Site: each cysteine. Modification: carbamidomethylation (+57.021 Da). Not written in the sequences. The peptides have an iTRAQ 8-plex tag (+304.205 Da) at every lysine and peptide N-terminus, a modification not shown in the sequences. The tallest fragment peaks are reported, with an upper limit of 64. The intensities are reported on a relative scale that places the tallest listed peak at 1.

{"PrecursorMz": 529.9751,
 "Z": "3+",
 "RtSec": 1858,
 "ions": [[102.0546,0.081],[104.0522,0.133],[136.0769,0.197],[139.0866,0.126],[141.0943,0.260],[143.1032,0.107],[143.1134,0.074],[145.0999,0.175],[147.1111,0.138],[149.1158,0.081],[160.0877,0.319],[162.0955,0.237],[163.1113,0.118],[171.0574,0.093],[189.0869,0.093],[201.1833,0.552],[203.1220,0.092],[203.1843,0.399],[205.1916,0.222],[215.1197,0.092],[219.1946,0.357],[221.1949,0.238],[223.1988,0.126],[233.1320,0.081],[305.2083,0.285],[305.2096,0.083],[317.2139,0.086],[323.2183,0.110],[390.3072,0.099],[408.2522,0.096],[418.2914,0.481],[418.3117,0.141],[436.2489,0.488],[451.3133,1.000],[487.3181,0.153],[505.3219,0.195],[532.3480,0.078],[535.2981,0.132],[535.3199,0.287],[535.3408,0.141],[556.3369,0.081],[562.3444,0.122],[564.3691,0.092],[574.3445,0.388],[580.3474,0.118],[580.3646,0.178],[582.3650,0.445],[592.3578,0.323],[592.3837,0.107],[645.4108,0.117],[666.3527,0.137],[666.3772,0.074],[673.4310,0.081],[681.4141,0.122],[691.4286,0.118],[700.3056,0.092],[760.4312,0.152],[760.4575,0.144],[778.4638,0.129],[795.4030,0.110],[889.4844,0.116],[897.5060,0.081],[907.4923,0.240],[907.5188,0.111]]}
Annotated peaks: y1+ (451.3133), y2+ (582.3650), y3+ (681.4141), y5+ (897.5060), b1+ (418.2914), b2+ (505.3219), b3+ (592.3578), b4+ (691.4286), b5+ (778.4638), b6+ (907.4923), b2-H2O+ (487.3181), b3-H2O+ (574.3445), b4-H2O+ (673.4310), b5-H2O+ (760.4575), b6-H2O+ (889.4844), a1+ (390.3072), a3+ (564.3691), E immonium (102.0546), M immonium (104.0522), cleaved tag (305.2096)
Likeliest peptide: ISSVSEVMK
P(correct): 0.99
Mods: only the fixed ones
Molecular formula: C55[13C]14H122N16[15N]2O21S
Bonds covered: 8 of 8
Protein's organism: Mus musculus
Precursor neutral mass: 1586.903 Da
Residues the ladder does not order: none

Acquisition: The sample material stems from Mus musculus. The sample: material: cultured fibroblast cells; time: 24 h treatment; medium: DMEM with 10% fetal bovine serum; mixed in run: normal NIH-3T3 and Ras-transformed NIH-3T3 cells treated with vehicle (DMSO), geldanamycin, PU-H71 or pochoxime A. The enzyme used for digestion was trypsin. Acquired on TripleTOF 5600.